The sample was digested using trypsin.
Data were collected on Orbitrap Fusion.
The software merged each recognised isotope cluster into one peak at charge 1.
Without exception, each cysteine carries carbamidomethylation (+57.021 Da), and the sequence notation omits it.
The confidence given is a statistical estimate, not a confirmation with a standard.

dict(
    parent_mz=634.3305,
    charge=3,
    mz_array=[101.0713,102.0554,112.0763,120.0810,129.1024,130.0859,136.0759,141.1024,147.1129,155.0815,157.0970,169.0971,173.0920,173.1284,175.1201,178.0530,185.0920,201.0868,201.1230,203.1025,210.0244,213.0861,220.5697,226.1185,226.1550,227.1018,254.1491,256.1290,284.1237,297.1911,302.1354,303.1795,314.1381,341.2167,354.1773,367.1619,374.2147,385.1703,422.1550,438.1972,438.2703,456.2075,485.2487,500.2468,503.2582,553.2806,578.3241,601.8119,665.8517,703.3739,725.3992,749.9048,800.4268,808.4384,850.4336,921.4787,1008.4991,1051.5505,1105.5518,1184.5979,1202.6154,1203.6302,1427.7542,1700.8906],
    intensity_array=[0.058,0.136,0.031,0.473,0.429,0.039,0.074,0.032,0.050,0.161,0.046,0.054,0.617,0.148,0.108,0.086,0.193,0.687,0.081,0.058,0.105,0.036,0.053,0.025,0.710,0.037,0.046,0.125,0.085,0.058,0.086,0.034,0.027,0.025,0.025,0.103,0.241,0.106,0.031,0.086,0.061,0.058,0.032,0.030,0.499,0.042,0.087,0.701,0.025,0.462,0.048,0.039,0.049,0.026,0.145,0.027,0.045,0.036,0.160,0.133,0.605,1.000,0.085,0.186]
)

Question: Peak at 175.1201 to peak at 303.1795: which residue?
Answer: The residue mass of glutamine (Q) is 128.0586, which matches the gap of 128.0594.

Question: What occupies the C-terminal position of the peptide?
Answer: Arginine (R)

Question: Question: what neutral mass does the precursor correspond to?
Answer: The expression (m/z − 1.00728) × 3 evaluates to 1899.970 Da.

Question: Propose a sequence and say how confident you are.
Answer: AETTAPKPPSAFTVEAQR
Confidence in the match: 0.99

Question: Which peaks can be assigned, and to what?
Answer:
  101.07 immonium Q
  102.06 immonium E
  120.08 immonium F
  141.10 AP-28 internal
  157.10 PS-28 internal
  169.10 AP internal
  173.09 a2
  173.13 TV-28 internal
  175.12 y1
  185.09 PS internal
  201.09 b2
  201.12 TV internal
  203.10 TT internal
  226.16 PK internal
  256.13 PSA internal
  284.12 b3-18
  297.19 APK internal
  302.14 b3
  303.18 y2
  374.21 y3
  385.17 b4-18
  456.21 b5-18
  485.25 y4-18
  500.25 PPSAF internal
  503.26 y4
  553.28 y10^2+
  601.81 y11^2+
  665.85 y12^2+
  703.37 y6
  749.90 y14^2+
  800.43 y15^2+
  850.43 y7
  921.48 y8
  1008.50 y9
  1051.55 b11
  1105.55 y10
  1184.60 y11-18
  1202.62 y11
  1427.75 y13
  1700.89 y16

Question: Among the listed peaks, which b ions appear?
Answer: b2, b3 and b11.

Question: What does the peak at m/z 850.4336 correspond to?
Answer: At m/z 850.4336: y7, corresponding to the last 7 residues (FTVEAQR), charge 1+.

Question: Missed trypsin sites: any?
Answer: There are none.